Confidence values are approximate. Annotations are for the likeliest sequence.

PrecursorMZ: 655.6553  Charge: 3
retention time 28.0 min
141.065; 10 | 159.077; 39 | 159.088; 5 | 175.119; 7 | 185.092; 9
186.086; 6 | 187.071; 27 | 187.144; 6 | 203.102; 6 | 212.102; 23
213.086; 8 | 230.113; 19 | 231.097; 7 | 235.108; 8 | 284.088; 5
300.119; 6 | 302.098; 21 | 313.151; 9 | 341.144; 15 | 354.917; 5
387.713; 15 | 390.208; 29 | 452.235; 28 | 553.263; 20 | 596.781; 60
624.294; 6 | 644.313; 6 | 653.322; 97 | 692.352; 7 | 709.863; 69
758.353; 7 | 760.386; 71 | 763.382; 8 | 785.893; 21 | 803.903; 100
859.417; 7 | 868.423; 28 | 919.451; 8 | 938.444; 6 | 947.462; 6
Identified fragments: 141.065 internal-GT-H2O | 159.077 internal-GT | 175.119 y1+ | 203.102 internal-TE-CO | 212.102 b3-H2O+ | 213.086 internal-TE-H2O | 230.113 b3+ | 231.097 internal-TE | 341.144 b4-H2O+ | 387.713 y7++ | 390.208 y4+ | 452.235 y8++ | 553.263 y10++ | 596.781 y11++ | 644.313 y6-NH3+ | 653.322 y12++ | 709.863 y13++ | 760.386 y14++ | 803.903 y15++ | 859.417 y16-H2O++ | 868.423 y16++ | 947.462 b10+
Putative peptide: AGTESTIISSDELRDSAGR
Certainty: confident
Modifications: none; Formula: C78H133N25O34; Theoretical neutral mass: 1963.9447 Da; Mass error: -0.3 ppm; Bond coverage: 12 of 18; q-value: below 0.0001; Protein: L-lysine 6-oxidase (CCNA_00591, A0A0H3C436); Protein's organism: Caulobacter vibrioides; Precursor neutral mass: 1963.944 Da; Order not fixed by the main ion series: A1-T3, L13-D15, S16-G18

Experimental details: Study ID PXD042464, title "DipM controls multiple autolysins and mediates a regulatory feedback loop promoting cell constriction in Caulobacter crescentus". The sample analysed here came from Caulobacter vibrioides. Recorded for this sample: strain: NA1000 derivative; material: cells; extract: anti-FLAG co-immunoprecipitation after formaldehyde crosslinking. Enzyme used for proteolysis: trypsin. Instrument and fragmentation method: Q Exactive Plus, HCD.